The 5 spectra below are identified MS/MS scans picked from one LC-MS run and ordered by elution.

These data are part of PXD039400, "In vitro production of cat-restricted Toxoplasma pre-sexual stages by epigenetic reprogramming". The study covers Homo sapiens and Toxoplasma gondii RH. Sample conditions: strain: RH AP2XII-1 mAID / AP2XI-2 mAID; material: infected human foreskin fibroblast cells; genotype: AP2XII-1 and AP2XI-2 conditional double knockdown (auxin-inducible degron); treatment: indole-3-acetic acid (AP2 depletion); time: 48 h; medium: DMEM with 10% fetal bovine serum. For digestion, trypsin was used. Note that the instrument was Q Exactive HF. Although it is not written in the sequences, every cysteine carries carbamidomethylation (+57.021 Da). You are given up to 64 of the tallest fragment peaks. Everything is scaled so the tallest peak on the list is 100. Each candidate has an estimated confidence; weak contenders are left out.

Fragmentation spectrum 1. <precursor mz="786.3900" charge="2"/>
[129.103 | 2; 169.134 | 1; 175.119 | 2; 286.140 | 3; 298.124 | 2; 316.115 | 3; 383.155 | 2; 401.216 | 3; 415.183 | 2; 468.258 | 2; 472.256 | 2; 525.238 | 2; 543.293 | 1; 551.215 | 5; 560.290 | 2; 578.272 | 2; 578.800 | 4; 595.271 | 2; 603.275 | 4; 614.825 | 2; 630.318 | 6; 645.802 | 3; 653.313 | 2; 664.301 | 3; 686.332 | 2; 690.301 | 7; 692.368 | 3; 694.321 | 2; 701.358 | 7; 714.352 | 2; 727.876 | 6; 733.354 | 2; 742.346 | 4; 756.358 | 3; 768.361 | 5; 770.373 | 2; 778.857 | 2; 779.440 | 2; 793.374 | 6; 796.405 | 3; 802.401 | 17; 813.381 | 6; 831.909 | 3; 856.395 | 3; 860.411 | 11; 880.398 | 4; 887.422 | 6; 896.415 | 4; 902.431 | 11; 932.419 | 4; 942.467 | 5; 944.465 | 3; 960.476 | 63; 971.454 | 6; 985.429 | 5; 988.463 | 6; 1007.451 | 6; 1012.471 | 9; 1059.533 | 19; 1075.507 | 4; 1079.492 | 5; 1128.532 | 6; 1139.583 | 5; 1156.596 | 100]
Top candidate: VGEEPVGTTASAAPER selected as M+1
Est. probability: 99%
Theoretical neutral mass: 1569.7635 Da; Bond coverage: 11 of 15; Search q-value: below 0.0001; Order not fixed by the main ion series: V1-E3, G7-T8, P14-E15
Interpreted peaks:
[129.103 | 2 (a2); 169.134 | 1 (unknown); 175.119 | 2 (y1); 286.140 | 3 (b3); 298.124 | 2 (unknown); 316.115 | 3 (int. GEE); 383.155 | 2 (unknown); 401.216 | 3 (y3); 415.183 | 2 (b4); 468.258 | 2 (unknown); 472.256 | 2 (y4); 525.238 | 2 (unknown); 543.293 | 1 (y5); 551.215 | 5 (unknown); 560.290 | 2 (unknown); 578.272 | 2 (unknown); 578.800 | 4 (y12²⁺); 595.271 | 2 (unknown); 603.275 | 4 (unknown); 614.825 | 2 (unknown); 630.318 | 6 (y6); 645.802 | 3 (unknown); 653.313 | 2 (unknown); 664.301 | 3 (unknown); 686.332 | 2 (unknown); 690.301 | 7 (unknown); 692.368 | 3 (unknown); 694.321 | 2 (unknown); 701.358 | 7 (y7); 714.352 | 2 (unknown); 727.876 | 6 (unknown); 733.354 | 2 (unknown); 742.346 | 4 (unknown); 756.358 | 3 (unknown); 768.361 | 5 (unknown); 770.373 | 2 (unknown); 778.857 | 2 (unknown); 779.440 | 2 (unknown); 793.374 | 6 (unknown); 796.405 | 3 (unknown); 802.401 | 17 (y8); 813.381 | 6 (unknown); 831.909 | 3 (unknown); 856.395 | 3 (unknown); 860.411 | 11 (unknown); 880.398 | 4 (unknown); 887.422 | 6 (unknown); 896.415 | 4 (unknown); 902.431 | 11 (unknown); 932.419 | 4 (unknown); 942.467 | 5 (y10-H2O); 944.465 | 3 (unknown); 960.476 | 63 (y10); 971.454 | 6 (unknown); 985.429 | 5 (unknown); 988.463 | 6 (unknown); 1007.451 | 6 (unknown); 1012.471 | 9 (unknown); 1059.533 | 19 (y11); 1075.507 | 4 (unknown); 1079.492 | 5 (unknown); 1128.532 | 6 (unknown); 1139.583 | 5 (y12-NH3); 1156.596 | 100 (y12)]

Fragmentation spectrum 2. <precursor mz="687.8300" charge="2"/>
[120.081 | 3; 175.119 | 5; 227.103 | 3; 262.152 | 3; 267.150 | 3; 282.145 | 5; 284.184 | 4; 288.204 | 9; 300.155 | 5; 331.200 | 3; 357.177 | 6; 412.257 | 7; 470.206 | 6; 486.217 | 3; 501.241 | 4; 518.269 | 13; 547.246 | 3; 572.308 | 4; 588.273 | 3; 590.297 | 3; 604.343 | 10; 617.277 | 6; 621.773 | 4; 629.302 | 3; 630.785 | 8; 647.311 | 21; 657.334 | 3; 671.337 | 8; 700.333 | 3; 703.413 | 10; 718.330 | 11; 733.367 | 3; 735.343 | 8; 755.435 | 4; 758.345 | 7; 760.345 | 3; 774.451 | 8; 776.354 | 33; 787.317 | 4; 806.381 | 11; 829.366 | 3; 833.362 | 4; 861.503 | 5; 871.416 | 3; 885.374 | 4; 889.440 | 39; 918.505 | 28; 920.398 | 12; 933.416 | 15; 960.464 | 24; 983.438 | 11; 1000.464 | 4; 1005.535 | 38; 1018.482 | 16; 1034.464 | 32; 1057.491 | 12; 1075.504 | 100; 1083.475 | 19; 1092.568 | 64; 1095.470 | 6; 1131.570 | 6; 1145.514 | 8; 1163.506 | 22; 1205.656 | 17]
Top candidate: LPETSQTFCYK selected as M+1
Est. probability: 99%
Theoretical neutral mass: 1372.6333 Da; Bond coverage: 7 of 10; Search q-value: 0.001; Order not fixed by the main ion series: S5-Q6, C9-K11
Interpreted peaks:
[120.081 | 3 (Imm-F); 175.119 | 5 (unknown); 227.103 | 3 (unknown); 262.152 | 3 (unknown); 267.150 | 3 (unknown); 282.145 | 5 (unknown); 284.184 | 4 (unknown); 288.204 | 9 (unknown); 300.155 | 5 (unknown); 331.200 | 3 (unknown); 357.177 | 6 (unknown); 412.257 | 7 (unknown); 470.206 | 6 (y3); 486.217 | 3 (unknown); 501.241 | 4 (unknown); 518.269 | 13 (unknown); 547.246 | 3 (unknown); 572.308 | 4 (unknown); 588.273 | 3 (unknown); 590.297 | 3 (unknown); 604.343 | 10 (unknown); 617.277 | 6 (y4); 621.773 | 4 (y10-H2O²⁺); 629.302 | 3 (unknown); 630.785 | 8 (y10²⁺); 647.311 | 21 (unknown); 657.334 | 3 (unknown); 671.337 | 8 (unknown); 700.333 | 3 (unknown); 703.413 | 10 (unknown); 718.330 | 11 (y5); 733.367 | 3 (unknown); 735.343 | 8 (unknown); 755.435 | 4 (unknown); 758.345 | 7 (unknown); 760.345 | 3 (unknown); 774.451 | 8 (unknown); 776.354 | 33 (unknown); 787.317 | 4 (unknown); 806.381 | 11 (unknown); 829.366 | 3 (unknown); 833.362 | 4 (unknown); 861.503 | 5 (unknown); 871.416 | 3 (unknown); 885.374 | 4 (unknown); 889.440 | 39 (unknown); 918.505 | 28 (unknown); 920.398 | 12 (unknown); 933.416 | 15 (y7); 960.464 | 24 (unknown); 983.438 | 11 (unknown); 1000.464 | 4 (unknown); 1005.535 | 38 (unknown); 1018.482 | 16 (unknown); 1034.464 | 32 (y8); 1057.491 | 12 (unknown); 1075.504 | 100 (unknown); 1083.475 | 19 (unknown); 1092.568 | 64 (unknown); 1095.470 | 6 (unknown); 1131.570 | 6 (unknown); 1145.514 | 8 (unknown); 1163.506 | 22 (y9); 1205.656 | 17 (unknown)]

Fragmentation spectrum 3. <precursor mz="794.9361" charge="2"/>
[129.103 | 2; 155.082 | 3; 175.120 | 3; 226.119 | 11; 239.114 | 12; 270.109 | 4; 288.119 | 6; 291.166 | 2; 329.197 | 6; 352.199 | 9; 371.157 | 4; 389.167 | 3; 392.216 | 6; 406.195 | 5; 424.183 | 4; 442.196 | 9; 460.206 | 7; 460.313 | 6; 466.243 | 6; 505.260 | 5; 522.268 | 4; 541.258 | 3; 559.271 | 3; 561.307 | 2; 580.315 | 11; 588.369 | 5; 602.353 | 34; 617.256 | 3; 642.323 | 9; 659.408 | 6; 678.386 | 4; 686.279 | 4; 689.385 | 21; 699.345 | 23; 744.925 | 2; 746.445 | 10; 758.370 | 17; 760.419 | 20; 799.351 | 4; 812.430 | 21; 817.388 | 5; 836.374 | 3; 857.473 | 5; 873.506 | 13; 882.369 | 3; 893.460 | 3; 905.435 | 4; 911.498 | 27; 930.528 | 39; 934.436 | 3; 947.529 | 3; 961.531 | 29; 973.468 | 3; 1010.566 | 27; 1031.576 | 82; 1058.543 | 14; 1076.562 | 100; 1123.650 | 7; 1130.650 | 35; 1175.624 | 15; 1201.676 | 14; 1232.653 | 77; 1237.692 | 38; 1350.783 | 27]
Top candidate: ATAIGVN[+0.9840]SQSAQSILK
Est. probability: 99%
Theoretical neutral mass: 1587.8468 Da; Bond coverage: 8 of 15; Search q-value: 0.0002; Species: Toxoplasma gondii; Order not fixed by the main ion series: A1-I4, S8-Q9, S13-K16
Interpreted peaks:
[129.103 | 2 (y1-H2O); 155.082 | 3 (b2-H2O); 175.120 | 3 (unknown); 226.119 | 11 (b3-H2O); 239.114 | 12 (unknown); 270.109 | 4 (unknown); 288.119 | 6 (unknown); 291.166 | 2 (unknown); 329.197 | 6 (unknown); 352.199 | 9 (unknown); 371.157 | 4 (unknown); 389.167 | 3 (unknown); 392.216 | 6 (unknown); 406.195 | 5 (unknown); 424.183 | 4 (unknown); 442.196 | 9 (unknown); 460.206 | 7 (unknown); 460.313 | 6 (y4); 466.243 | 6 (unknown); 505.260 | 5 (unknown); 522.268 | 4 (unknown); 541.258 | 3 (unknown); 559.271 | 3 (unknown); 561.307 | 2 (unknown); 580.315 | 11 (unknown); 588.369 | 5 (y5); 602.353 | 34 (unknown); 617.256 | 3 (unknown); 642.323 | 9 (unknown); 659.408 | 6 (y6); 678.386 | 4 (unknown); 686.279 | 4 (unknown); 689.385 | 21 (unknown); 699.345 | 23 (unknown); 744.925 | 2 (unknown); 746.445 | 10 (y7); 758.370 | 17 (unknown); 760.419 | 20 (unknown); 799.351 | 4 (unknown); 812.430 | 21 (unknown); 817.388 | 5 (unknown); 836.374 | 3 (unknown); 857.473 | 5 (y8-NH3); 873.506 | 13 (unknown); 882.369 | 3 (unknown); 893.460 | 3 (unknown); 905.435 | 4 (unknown); 911.498 | 27 (unknown); 930.528 | 39 (unknown); 934.436 | 3 (unknown); 947.529 | 3 (unknown); 961.531 | 29 (y9); 973.468 | 3 (unknown); 1010.566 | 27 (unknown); 1031.576 | 82 (unknown); 1058.543 | 14 (y10-H2O); 1076.562 | 100 (y10); 1123.650 | 7 (unknown); 1130.650 | 35 (unknown); 1175.624 | 15 (y11); 1201.676 | 14 (unknown); 1232.653 | 77 (y12); 1237.692 | 38 (unknown); 1350.783 | 27 (unknown)]

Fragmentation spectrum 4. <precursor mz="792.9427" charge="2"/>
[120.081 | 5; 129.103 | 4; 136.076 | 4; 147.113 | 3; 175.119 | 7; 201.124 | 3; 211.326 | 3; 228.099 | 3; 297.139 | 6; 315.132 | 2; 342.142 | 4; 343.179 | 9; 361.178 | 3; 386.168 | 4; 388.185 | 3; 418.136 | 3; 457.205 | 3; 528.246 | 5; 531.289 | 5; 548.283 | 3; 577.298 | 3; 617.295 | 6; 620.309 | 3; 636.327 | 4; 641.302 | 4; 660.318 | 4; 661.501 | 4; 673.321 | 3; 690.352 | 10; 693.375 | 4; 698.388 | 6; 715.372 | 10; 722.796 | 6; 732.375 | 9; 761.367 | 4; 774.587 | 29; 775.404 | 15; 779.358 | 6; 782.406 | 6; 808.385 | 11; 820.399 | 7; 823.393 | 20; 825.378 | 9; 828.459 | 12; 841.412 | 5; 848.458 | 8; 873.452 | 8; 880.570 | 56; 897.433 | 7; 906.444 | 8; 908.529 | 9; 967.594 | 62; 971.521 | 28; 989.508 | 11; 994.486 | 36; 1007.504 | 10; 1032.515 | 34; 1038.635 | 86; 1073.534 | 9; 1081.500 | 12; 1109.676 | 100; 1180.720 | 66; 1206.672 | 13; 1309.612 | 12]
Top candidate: SASSAAAASPTLLLAPR selected as M+1
Est. probability: 90%
Theoretical neutral mass: 1582.8679 Da; Bond coverage: 6 of 16; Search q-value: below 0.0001; Order not fixed by the main ion series: S1-A5, P10-P16
Interpreted peaks:
[120.081 | 5 (unknown); 129.103 | 4 (unknown); 136.076 | 4 (unknown); 147.113 | 3 (unknown); 175.119 | 7 (y1); 201.124 | 3 (unknown); 211.326 | 3 (unknown); 228.099 | 3 (b3-H2O); 297.139 | 6 (unknown); 315.132 | 2 (b4-H2O); 342.142 | 4 (unknown); 343.179 | 9 (unknown); 361.178 | 3 (unknown); 386.168 | 4 (b5-H2O); 388.185 | 3 (unknown); 418.136 | 3 (unknown); 457.205 | 3 (b6-H2O); 528.246 | 5 (b7-H2O); 531.289 | 5 (unknown); 548.283 | 3 (unknown); 577.298 | 3 (unknown); 617.295 | 6 (b8); 620.309 | 3 (unknown); 636.327 | 4 (unknown); 641.302 | 4 (unknown); 660.318 | 4 (unknown); 661.501 | 4 (unknown); 673.321 | 3 (unknown); 690.352 | 10 (unknown); 693.375 | 4 (unknown); 698.388 | 6 (unknown); 715.372 | 10 (unknown); 722.796 | 6 (unknown); 732.375 | 9 (unknown); 761.367 | 4 (unknown); 774.587 | 29 (unknown); 775.404 | 15 (unknown); 779.358 | 6 (unknown); 782.406 | 6 (unknown); 808.385 | 11 (unknown); 820.399 | 7 (unknown); 823.393 | 20 (unknown); 825.378 | 9 (unknown); 828.459 | 12 (unknown); 841.412 | 5 (unknown); 848.458 | 8 (unknown); 873.452 | 8 (unknown); 880.570 | 56 (y8); 897.433 | 7 (unknown); 906.444 | 8 (unknown); 908.529 | 9 (unknown); 967.594 | 62 (y9); 971.521 | 28 (unknown); 989.508 | 11 (unknown); 994.486 | 36 (unknown); 1007.504 | 10 (unknown); 1032.515 | 34 (unknown); 1038.635 | 86 (y10); 1073.534 | 9 (unknown); 1081.500 | 12 (unknown); 1109.676 | 100 (y11); 1180.720 | 66 (y12); 1206.672 | 13 (unknown); 1309.612 | 12 (unknown)]

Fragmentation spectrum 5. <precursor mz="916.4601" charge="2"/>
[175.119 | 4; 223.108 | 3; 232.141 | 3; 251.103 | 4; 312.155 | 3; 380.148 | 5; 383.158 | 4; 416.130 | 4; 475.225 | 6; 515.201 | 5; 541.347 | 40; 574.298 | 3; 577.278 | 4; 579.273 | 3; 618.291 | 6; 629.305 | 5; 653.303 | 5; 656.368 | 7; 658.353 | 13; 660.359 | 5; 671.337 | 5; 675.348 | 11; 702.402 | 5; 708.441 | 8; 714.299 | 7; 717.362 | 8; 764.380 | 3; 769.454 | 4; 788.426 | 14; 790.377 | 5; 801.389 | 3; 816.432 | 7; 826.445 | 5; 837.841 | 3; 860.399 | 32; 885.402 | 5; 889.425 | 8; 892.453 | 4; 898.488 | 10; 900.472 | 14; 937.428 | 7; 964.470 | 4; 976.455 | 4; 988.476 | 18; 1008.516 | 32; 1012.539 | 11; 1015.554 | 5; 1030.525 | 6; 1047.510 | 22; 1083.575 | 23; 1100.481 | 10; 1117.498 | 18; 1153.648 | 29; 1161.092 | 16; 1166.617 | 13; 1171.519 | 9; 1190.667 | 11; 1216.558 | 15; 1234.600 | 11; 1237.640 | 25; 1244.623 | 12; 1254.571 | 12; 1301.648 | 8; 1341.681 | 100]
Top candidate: DLTEAAM[+15.9949]ANELDPVIGR selected as M+1
Est. probability: 90%
Theoretical neutral mass: 1829.8829 Da; Bond coverage: 9 of 16; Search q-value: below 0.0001; Order not fixed by the main ion series: D1-A5, A6-M7, P13-I15
Interpreted peaks:
[175.119 | 4 (y1); 223.108 | 3 (unknown); 232.141 | 3 (y2); 251.103 | 4 (unknown); 312.155 | 3 (b3-H2O); 380.148 | 5 (unknown); 383.158 | 4 (unknown); 416.130 | 4 (unknown); 475.225 | 6 (unknown); 515.201 | 5 (unknown); 541.347 | 40 (y5); 574.298 | 3 (unknown); 577.278 | 4 (unknown); 579.273 | 3 (unknown); 618.291 | 6 (unknown); 629.305 | 5 (unknown); 653.303 | 5 (unknown); 656.368 | 7 (y6); 658.353 | 13 (unknown); 660.359 | 5 (unknown); 671.337 | 5 (unknown); 675.348 | 11 (unknown); 702.402 | 5 (unknown); 708.441 | 8 (unknown); 714.299 | 7 (unknown); 717.362 | 8 (unknown); 764.380 | 3 (unknown); 769.454 | 4 (y7); 788.426 | 14 (unknown); 790.377 | 5 (unknown); 801.389 | 3 (unknown); 816.432 | 7 (unknown); 826.445 | 5 (unknown); 837.841 | 3 (unknown); 860.399 | 32 (unknown); 885.402 | 5 (unknown); 889.425 | 8 (unknown); 892.453 | 4 (unknown); 898.488 | 10 (y8); 900.472 | 14 (unknown); 937.428 | 7 (unknown); 964.470 | 4 (unknown); 976.455 | 4 (unknown); 988.476 | 18 (unknown); 1008.516 | 32 (unknown); 1012.539 | 11 (y9); 1015.554 | 5 (unknown); 1030.525 | 6 (unknown); 1047.510 | 22 (unknown); 1083.575 | 23 (y10); 1100.481 | 10 (unknown); 1117.498 | 18 (unknown); 1153.648 | 29 (unknown); 1161.092 | 16 (unknown); 1166.617 | 13 (y11-CH4SO); 1171.519 | 9 (unknown); 1190.667 | 11 (unknown); 1216.558 | 15 (unknown); 1234.600 | 11 (unknown); 1237.640 | 25 (unknown); 1244.623 | 12 (unknown); 1254.571 | 12 (unknown); 1301.648 | 8 (y12); 1341.681 | 100 (unknown)]